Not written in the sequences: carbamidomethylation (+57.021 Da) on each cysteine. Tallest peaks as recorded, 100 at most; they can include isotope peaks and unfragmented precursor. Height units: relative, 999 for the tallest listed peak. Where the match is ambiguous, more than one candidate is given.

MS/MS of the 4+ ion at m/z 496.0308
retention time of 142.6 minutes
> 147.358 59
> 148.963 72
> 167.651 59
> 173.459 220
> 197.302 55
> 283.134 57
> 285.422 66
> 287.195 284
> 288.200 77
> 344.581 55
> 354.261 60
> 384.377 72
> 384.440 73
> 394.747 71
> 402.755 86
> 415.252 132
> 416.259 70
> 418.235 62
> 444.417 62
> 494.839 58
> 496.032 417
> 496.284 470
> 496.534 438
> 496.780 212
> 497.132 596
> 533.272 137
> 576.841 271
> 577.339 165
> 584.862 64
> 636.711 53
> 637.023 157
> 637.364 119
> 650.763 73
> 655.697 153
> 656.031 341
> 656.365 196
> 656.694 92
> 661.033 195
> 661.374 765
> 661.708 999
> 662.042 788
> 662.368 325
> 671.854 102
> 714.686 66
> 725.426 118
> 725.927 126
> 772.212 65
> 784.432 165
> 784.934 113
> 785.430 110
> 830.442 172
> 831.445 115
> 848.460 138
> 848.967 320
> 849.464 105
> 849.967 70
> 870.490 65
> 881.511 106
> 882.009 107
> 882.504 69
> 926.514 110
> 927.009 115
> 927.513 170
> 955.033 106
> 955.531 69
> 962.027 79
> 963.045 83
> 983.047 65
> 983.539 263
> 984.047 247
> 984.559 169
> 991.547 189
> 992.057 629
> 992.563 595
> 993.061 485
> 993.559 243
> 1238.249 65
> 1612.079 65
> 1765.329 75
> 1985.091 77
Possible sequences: {"GFVPDTPVGVAHFLLQRK": "90%"}
Formula: C93H145N25O23
Monoisotopic mass: 1980.0945 Da
Precursor error: -0.2 ppm
Bond coverage: 6 of 17
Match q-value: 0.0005
Protein: IQ motif and SEC7 domain-containing protein 1 (Iqsec1, Q8R0S2)
Taxon: Mus musculus
Precursor neutral mass: 1980.094 Da
Order taken from the database: G1-D5, T6-V8, G9-H12, F13-L15
Ion assignments: [(287.195, "z(2)"), (415.252, "z(3)"), (394.747, "z(6)++"), (576.841, "z(10)++"), (725.426, "z(13)++"), (533.272, "c(5)"), (830.442, "c(8)"), (784.432, "c(15)++"), (848.460, "c(16)++"), (926.514, "c(17)++"), (288.200, "z(2)+H"), (416.259, "z(3)+H"), (496.032, "parent++++"), (661.033, "parent+++"), (496.284, "parent++++ isotope"), (496.534, "parent++++ 2nd isotope"), (496.780, "parent++++ 3rd isotope"), (577.339, "z(10)++ isotope"), (725.927, "z(13)++ isotope"), (784.934, "c(15)++ isotope"), (785.430, "c(15)++ 2nd isotope"), (831.445, "c(8) isotope"), (927.009, "c(17)++ isotope"), (927.513, "c(17)++ 2nd isotope")]

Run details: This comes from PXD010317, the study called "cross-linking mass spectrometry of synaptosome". Sample origin: Mus musculus. Experimental condition: run type: fraction series; strain: C57BL/6; material: hippocampus; extract: synaptosome fraction; treatment: DSSO cross-linking; fraction: SCX fraction 18. The peptides result from digestion with trypsin. Instrument and fragmentation method: LTQ Orbitrap Elite, ETD.